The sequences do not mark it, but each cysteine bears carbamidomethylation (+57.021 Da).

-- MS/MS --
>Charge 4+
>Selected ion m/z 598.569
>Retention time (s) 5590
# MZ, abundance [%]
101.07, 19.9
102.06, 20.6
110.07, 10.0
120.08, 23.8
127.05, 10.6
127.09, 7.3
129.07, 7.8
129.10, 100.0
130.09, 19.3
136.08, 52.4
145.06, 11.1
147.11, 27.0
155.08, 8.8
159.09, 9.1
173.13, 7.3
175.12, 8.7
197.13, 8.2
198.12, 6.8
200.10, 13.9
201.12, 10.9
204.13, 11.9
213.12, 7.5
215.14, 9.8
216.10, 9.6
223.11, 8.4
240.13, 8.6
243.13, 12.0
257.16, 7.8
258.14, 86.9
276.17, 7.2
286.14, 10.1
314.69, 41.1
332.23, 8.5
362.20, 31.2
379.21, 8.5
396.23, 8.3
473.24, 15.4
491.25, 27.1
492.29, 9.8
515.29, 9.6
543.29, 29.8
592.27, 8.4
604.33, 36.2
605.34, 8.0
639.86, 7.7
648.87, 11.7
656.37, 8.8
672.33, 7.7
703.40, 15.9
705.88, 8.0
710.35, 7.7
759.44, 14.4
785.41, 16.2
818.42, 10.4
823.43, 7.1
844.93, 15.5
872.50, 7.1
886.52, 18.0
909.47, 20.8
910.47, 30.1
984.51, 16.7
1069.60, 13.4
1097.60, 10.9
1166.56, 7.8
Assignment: RKEEIEAQIKANYDVLESQK (0.99)
Modified residues: none; Calculated monoisotopic mass: 2390.2442 Da; Share of listed intensity explained: 64%; Cleavages seen: 14 of 19; Neutral mass: 2390.247 Da; Residues the ladder does not order: R1-E4, A7-Q8, S18-Q19
Peak annotations: y1 = 147.11, y3 = 362.20, y4 = 491.25, y5 = 604.33, y6 = 703.40, y7 = 818.42, y10 = 1166.56, b4 = 543.29, b5 = 656.37, b6 = 785.41, b8 = 984.51, b9 = 1097.60, b11²⁺ = 648.87, b12²⁺ = 705.88, b14²⁺ = 844.93, y1-H2O = 129.10, y1-NH3 = 130.09, y2-H2O = 257.16, y2-NH3 = 258.14, y4-H2O = 473.24, b3-H2O = 396.23, b11-H2O²⁺ = 639.86, a4 = 515.29, a9 = 1069.60, internal AQ = 200.10, internal EI-CO = 215.14, internal SQ = 216.10, internal EI = 243.13, imm(Q) = 101.07, imm(E) = 102.06, imm(Y) = 136.08

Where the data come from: This one is from Homo sapiens. Digestion: trypsin. Fragmentation was done with HCD.